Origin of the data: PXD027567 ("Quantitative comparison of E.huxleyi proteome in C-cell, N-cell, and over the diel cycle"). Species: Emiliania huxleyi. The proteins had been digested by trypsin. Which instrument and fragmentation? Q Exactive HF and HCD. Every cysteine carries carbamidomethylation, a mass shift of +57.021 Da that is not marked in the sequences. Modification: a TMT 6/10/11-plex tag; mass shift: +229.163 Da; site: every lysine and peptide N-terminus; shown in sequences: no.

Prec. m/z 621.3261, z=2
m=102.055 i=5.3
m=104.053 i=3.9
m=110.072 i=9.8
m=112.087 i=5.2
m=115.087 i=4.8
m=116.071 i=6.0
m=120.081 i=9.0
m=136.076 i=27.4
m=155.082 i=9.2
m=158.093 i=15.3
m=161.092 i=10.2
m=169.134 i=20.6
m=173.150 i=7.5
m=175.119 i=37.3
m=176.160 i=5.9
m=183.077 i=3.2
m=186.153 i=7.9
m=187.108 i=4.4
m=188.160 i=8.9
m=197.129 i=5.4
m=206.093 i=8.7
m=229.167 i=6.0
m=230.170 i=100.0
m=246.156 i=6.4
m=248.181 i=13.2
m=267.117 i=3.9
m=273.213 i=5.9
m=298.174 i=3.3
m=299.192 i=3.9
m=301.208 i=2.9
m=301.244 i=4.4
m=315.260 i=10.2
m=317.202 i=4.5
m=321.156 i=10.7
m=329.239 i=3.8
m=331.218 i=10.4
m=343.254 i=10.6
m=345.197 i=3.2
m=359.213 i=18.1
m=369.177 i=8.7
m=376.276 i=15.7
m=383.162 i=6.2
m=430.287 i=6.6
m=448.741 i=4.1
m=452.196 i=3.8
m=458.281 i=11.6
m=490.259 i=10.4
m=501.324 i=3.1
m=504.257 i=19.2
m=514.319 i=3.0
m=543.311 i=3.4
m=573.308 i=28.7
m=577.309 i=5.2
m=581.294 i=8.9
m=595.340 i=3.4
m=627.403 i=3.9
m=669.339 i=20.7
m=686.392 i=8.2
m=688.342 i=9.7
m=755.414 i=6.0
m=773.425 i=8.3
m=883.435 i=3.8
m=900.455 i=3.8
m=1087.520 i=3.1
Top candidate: EVDLSMYR [almost certain, 99%]
PTMs: only the fixed ones
Monoisotopic mass: 1240.6325 Da
Precursor mass error: +4.2 ppm
Protein's organism: Emiliania huxleyi
Measured neutral mass: 1240.638 Da
Stretches of unproven order: M6-Y7
Annotated peaks:
102.06 → E immonium
104.05 → M immonium
112.09 → R-NH3 immonium
136.08 → Y immonium
158.09 → y1-NH3
175.12 → y1
230.17 → intact tag
321.16 → y2-NH3
331.22 → a1
359.21 → b1
430.29 → a2
452.20 → y3-NH3
458.28 → b2
573.31 → b3
669.34 → y5
686.39 → b4
755.41 → b5-H2O
773.43 → b5
883.44 → y7